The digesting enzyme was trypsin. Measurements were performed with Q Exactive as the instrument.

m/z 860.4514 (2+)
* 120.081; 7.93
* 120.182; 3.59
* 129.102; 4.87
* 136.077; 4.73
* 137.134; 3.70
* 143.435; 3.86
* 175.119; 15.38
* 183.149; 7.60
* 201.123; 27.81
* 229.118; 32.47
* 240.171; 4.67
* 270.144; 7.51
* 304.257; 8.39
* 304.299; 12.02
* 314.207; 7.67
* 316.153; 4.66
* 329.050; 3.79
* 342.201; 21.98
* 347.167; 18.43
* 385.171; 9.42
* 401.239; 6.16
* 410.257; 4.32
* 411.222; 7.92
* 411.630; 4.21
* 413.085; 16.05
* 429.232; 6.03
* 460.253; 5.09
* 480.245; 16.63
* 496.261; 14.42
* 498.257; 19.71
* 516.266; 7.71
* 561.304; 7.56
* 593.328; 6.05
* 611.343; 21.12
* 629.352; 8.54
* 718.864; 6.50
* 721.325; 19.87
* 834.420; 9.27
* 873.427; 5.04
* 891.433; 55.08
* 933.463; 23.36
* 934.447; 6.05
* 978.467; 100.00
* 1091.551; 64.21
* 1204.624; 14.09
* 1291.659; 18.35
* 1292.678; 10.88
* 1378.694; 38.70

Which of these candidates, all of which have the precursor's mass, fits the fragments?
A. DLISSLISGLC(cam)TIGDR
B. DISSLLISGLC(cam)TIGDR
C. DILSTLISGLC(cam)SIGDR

The answer is A, DLISSLISGLC(cam)TIGDR. Per candidate, the matched b and y ions number 17 for A, 14 for B and 8 for C.

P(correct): 0.99
Fragment matches: 175.119 y1, 201.123 a2, 229.118 b2, 314.207 a3, 342.201 b3, 347.167 y3, 401.239 a4, 411.222 b4-H2O, 429.232 b4, 460.253 y4, 498.257 b5-H2O, 516.266 b5, 561.304 y5, 611.343 b6-H2O, 629.352 b6, 721.325 y6, 834.420 y7, 873.427 y8-H2O, 891.433 y8, 978.467 y9, 1091.551 y10, 1204.624 y11, 1291.659 y12, 1378.694 y13